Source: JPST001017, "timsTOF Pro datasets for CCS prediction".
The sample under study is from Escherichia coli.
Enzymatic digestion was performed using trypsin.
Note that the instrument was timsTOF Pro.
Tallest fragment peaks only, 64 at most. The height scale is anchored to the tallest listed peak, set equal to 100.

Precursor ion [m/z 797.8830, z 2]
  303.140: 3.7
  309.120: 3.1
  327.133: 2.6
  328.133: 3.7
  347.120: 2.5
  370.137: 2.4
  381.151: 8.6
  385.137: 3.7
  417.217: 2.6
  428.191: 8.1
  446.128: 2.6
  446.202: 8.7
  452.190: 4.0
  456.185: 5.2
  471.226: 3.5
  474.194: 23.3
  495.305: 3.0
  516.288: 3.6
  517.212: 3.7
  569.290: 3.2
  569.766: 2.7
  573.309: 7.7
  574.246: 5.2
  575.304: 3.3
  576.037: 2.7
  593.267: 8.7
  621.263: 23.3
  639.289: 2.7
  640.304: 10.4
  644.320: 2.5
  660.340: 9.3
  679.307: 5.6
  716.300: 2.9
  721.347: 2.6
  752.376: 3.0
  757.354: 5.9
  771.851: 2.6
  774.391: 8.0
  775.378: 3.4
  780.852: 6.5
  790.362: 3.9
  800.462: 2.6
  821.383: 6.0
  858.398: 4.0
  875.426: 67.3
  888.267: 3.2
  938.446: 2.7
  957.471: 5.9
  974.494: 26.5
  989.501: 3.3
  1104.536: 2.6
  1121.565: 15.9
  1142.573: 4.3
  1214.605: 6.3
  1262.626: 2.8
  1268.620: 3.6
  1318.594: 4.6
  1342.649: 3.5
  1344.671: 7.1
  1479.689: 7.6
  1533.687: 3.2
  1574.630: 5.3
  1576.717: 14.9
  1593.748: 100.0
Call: [Gln->pyro-Glu]-QNTFFVTNSGVQNR
Estimated confidence: confident, 99%
Mods: cyclisation to pyroglutamate on the N-terminus; Formula: C69H103N21O23; Calculated monoisotopic mass: 1593.7536 Da; Mass error: -1.3 ppm; Intensity explained: 46%; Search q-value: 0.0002; Residues whose order the peaks leave open: Q1-T3, Q12-R14
Peak labels:
- 875.426: y8
- 974.494: y9
- 621.263: b5
- 474.194: b4
- 1121.565: y10
- 660.340: y6
- 446.202: a4
- 593.267: a5
- 774.391: y7
- 573.309: y5
- 821.383: b7
- 957.471: y9-NH3
- 757.354: y7-NH3
- 456.185: b4-H2O
- 858.398: y8-NH3
- 1268.620: y11
- 516.288: y4
- 309.120: b3-H2O
- 417.217: y3
- 1104.536: y10-NH3
- 327.133: b3